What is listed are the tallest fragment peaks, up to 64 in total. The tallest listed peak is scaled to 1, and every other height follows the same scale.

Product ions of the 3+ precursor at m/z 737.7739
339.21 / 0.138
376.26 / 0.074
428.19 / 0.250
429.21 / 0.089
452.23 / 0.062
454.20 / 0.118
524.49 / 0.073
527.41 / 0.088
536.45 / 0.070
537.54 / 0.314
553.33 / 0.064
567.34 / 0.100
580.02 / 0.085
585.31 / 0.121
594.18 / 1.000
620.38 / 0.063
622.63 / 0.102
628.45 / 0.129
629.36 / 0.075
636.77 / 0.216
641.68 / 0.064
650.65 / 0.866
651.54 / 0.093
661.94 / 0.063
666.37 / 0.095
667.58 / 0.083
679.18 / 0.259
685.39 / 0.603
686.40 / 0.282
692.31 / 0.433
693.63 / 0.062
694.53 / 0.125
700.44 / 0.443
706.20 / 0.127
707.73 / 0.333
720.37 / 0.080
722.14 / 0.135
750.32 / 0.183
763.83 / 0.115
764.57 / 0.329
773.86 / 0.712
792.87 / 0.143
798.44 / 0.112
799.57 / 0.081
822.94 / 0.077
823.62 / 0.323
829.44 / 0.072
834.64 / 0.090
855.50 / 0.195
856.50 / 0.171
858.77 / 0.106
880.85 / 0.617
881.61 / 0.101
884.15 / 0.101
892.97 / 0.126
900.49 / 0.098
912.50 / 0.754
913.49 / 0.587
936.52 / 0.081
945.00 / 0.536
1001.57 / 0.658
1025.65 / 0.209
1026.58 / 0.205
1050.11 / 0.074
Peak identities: {"527.41": "y5+", "628.45": "y6+", "685.39": "y7+", "798.44": "y8+", "855.50": "y9+", "912.50": "y10+", "1025.65": "y11+", "692.31": "y12++", "773.86": "y13++", "822.94": "y14++", "880.85": "y15++", "945.00": "y16++", "1001.57": "y17++", "1050.11": "y18++", "700.44": "y18+++", "452.23": "b4+", "567.34": "b5+", "666.37": "b6+", "829.44": "b7+", "594.18": "b8++", "650.65": "b9++", "679.18": "b10++", "707.73": "b11++", "428.19": "y4+ or y9++", "686.40": "y7+ isotope"}
ID: LPLQDVYK(tmt)IGGIGTVPVGR - 0.99
Elemental formula: C99[13C]4H172N25[15N]O27 | Monoisotopic mass: 2210.2990 Da | Mass error: +0.4 ppm | Share of listed intensity explained: 63% | Backbone bonds with an ion: 14 of 18 | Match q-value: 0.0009

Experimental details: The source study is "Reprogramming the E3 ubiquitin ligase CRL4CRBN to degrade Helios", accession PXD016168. Derived from Homo sapiens. Sample details: run type: fraction series; strain: Jurkat; material: cells; health: T-cell acute lymphoblastic leukemia cell line; time: 4 hours; tmt channels: vehicle (DMSO) x3, ALV1 1 µM, ALV2 1 µM; fraction: 1. For digestion, trypsin was used. Instrument used: Orbitrap Fusion Lumos. Fragmentation used: CID. Fragment masses are of low resolution, good to about 0.5 m/z.